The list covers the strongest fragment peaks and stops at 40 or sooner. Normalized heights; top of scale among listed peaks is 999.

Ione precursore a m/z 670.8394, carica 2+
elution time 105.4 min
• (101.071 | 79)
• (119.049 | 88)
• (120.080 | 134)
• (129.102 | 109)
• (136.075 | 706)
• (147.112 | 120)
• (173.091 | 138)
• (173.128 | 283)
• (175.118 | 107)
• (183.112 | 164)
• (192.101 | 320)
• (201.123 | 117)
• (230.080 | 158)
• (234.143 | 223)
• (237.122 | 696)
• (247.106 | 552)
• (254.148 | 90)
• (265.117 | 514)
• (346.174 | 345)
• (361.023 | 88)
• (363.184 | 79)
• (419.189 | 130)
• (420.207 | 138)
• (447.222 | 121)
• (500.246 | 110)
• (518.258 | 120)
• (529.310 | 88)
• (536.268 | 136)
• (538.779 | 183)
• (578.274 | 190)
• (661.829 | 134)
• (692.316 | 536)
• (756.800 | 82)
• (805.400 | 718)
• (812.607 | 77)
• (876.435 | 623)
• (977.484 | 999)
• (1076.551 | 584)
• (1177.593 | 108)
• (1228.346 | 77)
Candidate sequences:
  YTVTAINSAGESK (very strong)
Molecular formula: C57H93N15O22
Calculated mass: 1339.6620 Da
Mass error: +1.7 ppm
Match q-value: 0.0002
Ions assigned:
• (101.071 | 79) <?>
• (119.049 | 88) <?>
• (120.080 | 134) <?>
• (129.102 | 109) <y1-H2O>
• (136.075 | 706) <Y immonium>
• (147.112 | 120) <y1>
• (173.091 | 138) <internal TA>
• (173.128 | 283) <internal TV-CO>
• (175.118 | 107) <?>
• (183.112 | 164) <internal TV-H2O>
• (192.101 | 320) <?>
• (201.123 | 117) <internal TV>
• (230.080 | 158) <?>
• (234.143 | 223) <y2>
• (237.122 | 696) <a2>
• (247.106 | 552) <b2-H2O>
• (254.148 | 90) <?>
• (265.117 | 514) <b2>
• (346.174 | 345) <b3-H2O>
• (361.023 | 88) <?>
• (363.184 | 79) <y3>
• (419.189 | 130) <?>
• (420.207 | 138) <y4>
• (447.222 | 121) <b4-H2O>
• (500.246 | 110) <?>
• (518.258 | 120) <b5-H2O>
• (529.310 | 88) <?>
• (536.268 | 136) <b5>
• (538.779 | 183) <y11 2+>
• (578.274 | 190) <y6>
• (661.829 | 134) <precursor-H2O 2+>
• (692.316 | 536) <y7>
• (756.800 | 82) <?>
• (805.400 | 718) <y8>
• (812.607 | 77) <?>
• (876.435 | 623) <y9>
• (977.484 | 999) <y10>
• (1076.551 | 584) <y11>
• (1177.593 | 108) <y12>
• (1228.346 | 77) <?>

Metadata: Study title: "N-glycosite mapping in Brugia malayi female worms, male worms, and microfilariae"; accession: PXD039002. The sample was sourced from Brugia malayi. Experimental condition: material: whole worms; time: adult male; treatment: PNGase F deglycosylation in 18O water; extract: total tryptic peptides (no enrichment). Proteolysis was carried out with trypsin. The instrument used was Q Exactive.